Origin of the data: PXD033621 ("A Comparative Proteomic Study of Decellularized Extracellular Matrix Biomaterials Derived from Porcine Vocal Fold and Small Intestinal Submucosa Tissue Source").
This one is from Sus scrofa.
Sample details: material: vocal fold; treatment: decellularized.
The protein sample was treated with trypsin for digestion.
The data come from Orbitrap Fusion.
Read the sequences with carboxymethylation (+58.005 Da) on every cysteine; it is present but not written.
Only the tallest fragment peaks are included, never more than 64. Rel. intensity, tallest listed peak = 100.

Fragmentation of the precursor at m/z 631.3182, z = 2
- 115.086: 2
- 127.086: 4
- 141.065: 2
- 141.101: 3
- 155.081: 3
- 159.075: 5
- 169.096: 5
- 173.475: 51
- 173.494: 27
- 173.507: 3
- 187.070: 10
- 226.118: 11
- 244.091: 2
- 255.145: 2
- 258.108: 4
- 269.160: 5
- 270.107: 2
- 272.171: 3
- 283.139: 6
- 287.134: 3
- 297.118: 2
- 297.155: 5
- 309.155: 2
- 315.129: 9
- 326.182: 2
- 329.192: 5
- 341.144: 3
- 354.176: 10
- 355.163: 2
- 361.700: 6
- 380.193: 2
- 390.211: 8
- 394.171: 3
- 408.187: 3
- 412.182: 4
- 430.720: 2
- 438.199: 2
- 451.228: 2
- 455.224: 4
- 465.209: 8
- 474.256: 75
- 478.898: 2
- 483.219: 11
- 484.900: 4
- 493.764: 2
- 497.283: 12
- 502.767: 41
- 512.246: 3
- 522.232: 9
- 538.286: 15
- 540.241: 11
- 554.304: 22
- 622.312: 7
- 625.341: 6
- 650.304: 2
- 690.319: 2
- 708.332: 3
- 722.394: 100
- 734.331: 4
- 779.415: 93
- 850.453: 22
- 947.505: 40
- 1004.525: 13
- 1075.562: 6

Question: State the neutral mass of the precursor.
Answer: Multiplying (m/z − 1.00728) by 2 gives a neutral mass of 1260.622 Da.

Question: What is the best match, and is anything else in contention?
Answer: GEAGPAGPAGPAGPR (very strong, 99%)

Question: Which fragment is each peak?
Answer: 722.394 -> y_8, 779.415 -> y_9, 474.256 -> y_11++, 502.767 -> y_12++, 947.505 -> y_11, 554.304 -> y_6, 850.453 -> y_10, 538.286 -> y_13++, 1004.525 -> y_12, 497.283 -> y_5, 226.118 -> internal AGP, 540.241 -> b_7, 483.219 -> b_6, 187.070 -> b_2, 315.129 -> b_4, 522.232 -> b_7-H2O, 390.211 -> y_9++, 465.209 -> b_6-H2O, 622.312 -> parent-H2O++, 361.700 -> y_8++, 625.341 -> y_7, 283.139 -> internal GPAG, 1075.562 -> y_13, 297.155 -> internal AGPA, 329.192 -> y_3, 159.075 -> a_2, 169.096 -> internal PA, 258.108 -> b_3, 412.182 -> b_5, 455.224 -> a_6, 127.086 -> internal GP-CO, 155.081 -> internal GP, 512.246 -> a_7, 394.171 -> b_5-H2O, 141.101 -> internal PA-CO, 272.171 -> y_2, 708.332 -> b_9, 287.134 -> a_4, 690.319 -> b_9-H2O, 355.163 -> internal EAGP, 451.228 -> internal PAGPAG, 297.118 -> b_4-H2O, 255.145 -> y_2-NH3

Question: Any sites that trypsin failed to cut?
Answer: No missed cleavages.

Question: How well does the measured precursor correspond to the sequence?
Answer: That is an error of +0.6 ppm, since the calculated m/z is 631.3178.